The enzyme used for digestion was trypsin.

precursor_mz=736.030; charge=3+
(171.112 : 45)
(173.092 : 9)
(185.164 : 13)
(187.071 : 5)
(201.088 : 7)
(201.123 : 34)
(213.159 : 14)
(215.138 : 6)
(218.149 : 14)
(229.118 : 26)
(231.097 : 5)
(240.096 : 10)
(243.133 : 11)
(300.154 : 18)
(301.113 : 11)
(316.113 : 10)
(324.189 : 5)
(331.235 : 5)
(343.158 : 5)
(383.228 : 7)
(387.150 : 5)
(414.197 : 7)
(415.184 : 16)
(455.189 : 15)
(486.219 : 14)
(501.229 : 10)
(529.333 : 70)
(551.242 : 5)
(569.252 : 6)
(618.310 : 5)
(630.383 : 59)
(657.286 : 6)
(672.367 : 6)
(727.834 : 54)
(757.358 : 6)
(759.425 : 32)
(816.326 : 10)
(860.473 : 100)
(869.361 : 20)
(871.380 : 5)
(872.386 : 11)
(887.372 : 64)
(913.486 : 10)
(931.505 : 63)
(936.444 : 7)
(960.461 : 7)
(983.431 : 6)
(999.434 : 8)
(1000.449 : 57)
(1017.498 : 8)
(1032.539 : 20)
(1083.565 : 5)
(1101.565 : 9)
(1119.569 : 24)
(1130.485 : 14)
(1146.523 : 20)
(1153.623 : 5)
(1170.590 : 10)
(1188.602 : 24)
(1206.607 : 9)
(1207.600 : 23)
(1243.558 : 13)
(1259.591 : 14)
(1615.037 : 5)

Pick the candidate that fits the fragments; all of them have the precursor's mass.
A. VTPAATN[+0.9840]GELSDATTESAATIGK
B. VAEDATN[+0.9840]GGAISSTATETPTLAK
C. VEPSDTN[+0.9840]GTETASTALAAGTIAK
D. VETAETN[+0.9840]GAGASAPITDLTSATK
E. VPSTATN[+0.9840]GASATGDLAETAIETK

Candidate B: VAEDATN[+0.9840]GGAISSTATETPTLAK.

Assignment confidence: 95%
Annotation: 860.47: y8, 529.33: y5, 887.37: b10, 931.51: y9, 630.38: y6, 1000.45: b11, 171.11: b2, 201.12: y2-NH3, 759.43: y7, 1119.57: y11, 1188.60: y12-H2O, 1032.54: y10, 869.36: b10-H2O, 300.15: b3, 415.18: b4, 218.15: y2, 486.22: b5, 301.11: internal-N[+0.9840]GGA, 913.49: y9-H2O, 316.11: internal-AED, 816.33: b9, 1206.61: y12, 173.09: internal-AT, 1101.57: y11-H2O, 201.09: internal-AE, 383.23: internal-PTLA, 569.25: b6-H2O, 215.14: internal-TL, 983.43: b11-NH3, 387.15: internal-AEDA, 187.07: internal-DA, 331.24: y3, 231.10: internal-TE